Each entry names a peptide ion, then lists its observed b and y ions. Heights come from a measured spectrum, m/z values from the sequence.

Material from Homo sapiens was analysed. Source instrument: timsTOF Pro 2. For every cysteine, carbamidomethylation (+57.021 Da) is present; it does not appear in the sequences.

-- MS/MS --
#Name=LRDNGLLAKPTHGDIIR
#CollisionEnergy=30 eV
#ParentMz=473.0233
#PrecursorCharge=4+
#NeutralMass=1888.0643
m/z, Relative intensity, Ion
288.203, 39.0, y2
355.701, 54.4, y6++
385.219, 20.8, b3
401.287, 36.2, y3
406.225, 53.3, y7++
454.751, 38.7, y8++
499.262, 20.8, b4
516.314, 26.5, y4
518.799, 55.3, y9++
554.317, 54.7, y10++
556.284, 100.0, b5
573.336, 61.5, y5
610.859, 47.9, y11++
667.401, 22.2, y12++
669.368, 79.5, b6
710.394, 55.6, y6
782.452, 34.2, b7
811.442, 76.7, y7
853.489, 30.5, b8
908.495, 58.7, y8
981.584, 10.5, b9

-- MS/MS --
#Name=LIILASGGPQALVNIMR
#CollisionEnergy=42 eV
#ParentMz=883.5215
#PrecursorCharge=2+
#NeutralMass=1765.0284
m/z, Relative intensity, Ion
227.175, 45.4, b2
340.259, 100.0, b3
419.243, 18.2, y3
453.344, 34.7, b4
524.381, 47.4, b5
533.286, 54.3, y4
611.413, 35.7, b6
632.355, 35.7, y5
668.434, 48.1, b7
725.456, 45.7, b8
745.439, 17.5, y6
816.476, 43.3, y7
950.567, 36.8, b10
1021.604, 32.3, b11
1041.587, 25.1, y9
1098.609, 58.1, y10
1134.688, 4.8, b12
1155.630, 26.5, y11
1242.662, 37.5, y12
1313.699, 8.9, y13
1426.783, 18.2, y14
1460.884, 27.1, b15

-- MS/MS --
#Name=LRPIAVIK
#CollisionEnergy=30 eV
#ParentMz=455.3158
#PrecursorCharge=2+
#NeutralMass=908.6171
m/z, Relative intensity, Ion
260.197, 18.3, y2
270.192, 27.3, b2
359.265, 37.3, y3
430.302, 24.4, y4
480.329, 28.9, b4
551.366, 99.4, b5
640.439, 34.7, y6
650.435, 100.0, b6
763.519, 89.1, b7
796.540, 42.1, y7

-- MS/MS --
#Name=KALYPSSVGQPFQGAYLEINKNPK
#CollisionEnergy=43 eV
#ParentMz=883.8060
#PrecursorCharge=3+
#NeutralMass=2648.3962
m/z, Relative intensity, Ion
476.287, 56.9, b4
478.282, 51.4, y8++
573.340, 60.8, b5
600.346, 40.9, y5
730.880, 47.0, b14++
747.404, 56.9, b7
766.399, 100.0, b15++
842.473, 77.3, y7
902.473, 41.4, y16++
955.557, 58.0, y8
1031.552, 37.0, b10
1087.566, 20.4, y20++
1189.658, 60.2, y10
1246.679, 14.4, y11

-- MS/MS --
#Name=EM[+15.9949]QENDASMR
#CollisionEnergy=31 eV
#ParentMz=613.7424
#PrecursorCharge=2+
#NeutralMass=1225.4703
m/z, Relative intensity, Ion
393.191, 100.0, y3
464.229, 66.2, y4
693.298, 77.7, y6
822.341, 40.0, y7
950.400, 63.9, y8

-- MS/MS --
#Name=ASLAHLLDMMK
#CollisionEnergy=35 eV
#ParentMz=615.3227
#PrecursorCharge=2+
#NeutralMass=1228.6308
m/z, Relative intensity, Ion
272.160, 60.5, b3
409.194, 34.6, y3
480.257, 53.5, b5
524.221, 98.4, y4
593.341, 50.3, b6
637.305, 26.0, y5
706.425, 100.0, b7
750.389, 62.2, y6
821.452, 70.8, b8
887.448, 42.2, y7
952.492, 38.9, b9
958.485, 47.0, y8
1083.533, 50.8, b10
1158.601, 16.2, y10

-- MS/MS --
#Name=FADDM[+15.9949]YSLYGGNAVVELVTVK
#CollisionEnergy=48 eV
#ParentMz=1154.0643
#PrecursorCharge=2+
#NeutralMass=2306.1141
m/z, Relative intensity, Ion
596.202, 79.8, b5
886.561, 100.0, y8
957.598, 77.5, y9
1122.445, 65.2, b9
1185.684, 97.8, y12

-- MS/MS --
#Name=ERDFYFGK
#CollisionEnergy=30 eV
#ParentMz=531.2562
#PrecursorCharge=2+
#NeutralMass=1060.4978
m/z, Relative intensity, Ion
401.178, 46.3, b3
514.266, 69.1, y4
548.246, 76.5, b4
711.310, 50.6, b5
776.361, 29.3, y6
858.378, 100.0, b6
915.400, 95.4, b7
932.462, 29.3, y7

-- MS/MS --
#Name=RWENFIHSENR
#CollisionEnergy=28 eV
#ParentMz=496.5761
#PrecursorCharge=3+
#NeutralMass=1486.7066
m/z, Relative intensity, Ion
289.162, 51.6, y2
321.651, 49.8, y5++
505.237, 97.4, y4
586.273, 48.5, b4
642.295, 63.0, y5
666.310, 46.3, y10++
733.342, 100.0, b5
755.379, 74.0, y6
846.426, 31.7, b6

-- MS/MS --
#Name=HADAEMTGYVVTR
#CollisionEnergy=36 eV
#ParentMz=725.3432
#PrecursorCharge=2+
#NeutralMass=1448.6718
m/z, Relative intensity, Ion
276.167, 82.3, y2
324.130, 31.2, b3
655.250, 55.3, b6
694.388, 56.0, y6
795.436, 29.1, y7
926.476, 29.1, y8
976.383, 100.0, b9
1126.556, 35.4, y10
1241.583, 15.6, y11
1312.620, 44.0, y12

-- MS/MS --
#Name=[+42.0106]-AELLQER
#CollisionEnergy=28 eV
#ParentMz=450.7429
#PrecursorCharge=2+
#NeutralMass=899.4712
m/z, Relative intensity, Ion
304.162, 82.3, y2
432.220, 48.8, y3
469.266, 40.5, b4
545.304, 100.0, y4
658.388, 43.7, y5
787.431, 36.7, y6